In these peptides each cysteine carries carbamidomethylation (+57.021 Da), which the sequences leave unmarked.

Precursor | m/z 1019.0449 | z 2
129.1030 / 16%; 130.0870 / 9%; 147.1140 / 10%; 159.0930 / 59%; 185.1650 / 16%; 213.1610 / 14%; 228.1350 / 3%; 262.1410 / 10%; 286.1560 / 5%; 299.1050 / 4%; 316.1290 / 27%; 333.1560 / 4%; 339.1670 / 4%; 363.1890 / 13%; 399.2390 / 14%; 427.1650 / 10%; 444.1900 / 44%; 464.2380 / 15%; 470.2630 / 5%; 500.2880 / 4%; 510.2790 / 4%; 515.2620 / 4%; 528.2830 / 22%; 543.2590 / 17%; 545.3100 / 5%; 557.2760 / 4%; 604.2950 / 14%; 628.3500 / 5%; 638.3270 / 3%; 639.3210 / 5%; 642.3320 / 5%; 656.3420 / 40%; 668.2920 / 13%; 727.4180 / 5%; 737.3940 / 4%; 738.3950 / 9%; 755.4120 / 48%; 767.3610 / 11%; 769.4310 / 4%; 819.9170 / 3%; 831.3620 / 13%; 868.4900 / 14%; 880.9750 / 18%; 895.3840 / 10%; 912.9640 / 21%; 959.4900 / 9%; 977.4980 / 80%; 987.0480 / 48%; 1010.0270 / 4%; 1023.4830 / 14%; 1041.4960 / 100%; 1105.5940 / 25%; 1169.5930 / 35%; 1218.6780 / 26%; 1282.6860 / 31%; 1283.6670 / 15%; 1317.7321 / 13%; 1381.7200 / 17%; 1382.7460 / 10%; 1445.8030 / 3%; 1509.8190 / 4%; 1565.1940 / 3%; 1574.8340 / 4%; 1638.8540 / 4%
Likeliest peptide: LVWEQVLKPLYGM(+15.99)TTDK
Probability correct: 99%
Close rivals: n/a
Theoretical neutral mass: 2036.0652 Da; Mass error: +4.9 ppm; Backbone bonds with an ion: 13 of 16; Residues whose order the peaks leave open: L1-V2, P9-L10, G12-M13
Assignments: {"y1 +K": 147.1140, "y2 +D": 262.1410, "y3 +T": 363.1890, "y4 +T": 464.2380, "y6 +GM(+15.99)": 668.2920, "y7 +Y": 831.3620, "y9 +PL": 1041.4960, "y10 +K": 1169.5930, "y11 +L": 1282.6860, "y12 +V": 1381.7200, "y13 +Q": 1509.8190, "y14 +E": 1638.8540, "y14(2+)": 819.9170, "y15(2+) +W": 912.9640, "b2 +LV": 213.1610, "b3 +W": 399.2390, "b4 +E": 528.2830, "b5 +Q": 656.3420, "b6 +V": 755.4120, "b7 +L": 868.4900, "y1-H2O": 129.1030, "y1-NH3": 130.0870, "y6-CH4SO": 604.2950, "y7-CH4SO": 767.3610, "y9-CH4SO": 977.4980, "y9-H2O": 1023.4830, "y10-CH4SO": 1105.5940, "y11-CH4SO": 1218.6780, "y13-CH4SO": 1445.8030, "b4-H2O": 510.2790, "b5-H2O": 638.3270, "b5-NH3": 639.3210, "b6-H2O": 737.3940, "b6-NH3": 738.3950, "a2": 185.1650, "a4": 500.2880, "a5": 628.3500, "a6": 727.4180, "prec-CH4SO(2+)": 987.0480, "prec-H2O(2+)": 1010.0270, "int QV": 228.1350, "int VW": 286.1560, "int WE": 316.1290, "int WEQ": 444.1900, "int EQVL": 470.2630, "int VWEQ": 543.2590, "immonium W": 159.0930}

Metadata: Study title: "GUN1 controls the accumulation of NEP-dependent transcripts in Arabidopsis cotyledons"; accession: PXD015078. The sample was obtained from Arabidopsis thaliana. Experimental condition: strain: Col-0; genotype: wild type; material: seedlings (cotyledons); treatment: lincomycin; time: 6 days after sowing; extract: soluble protein fraction. Proteolysis: trypsin. Instrument | Q Exactive.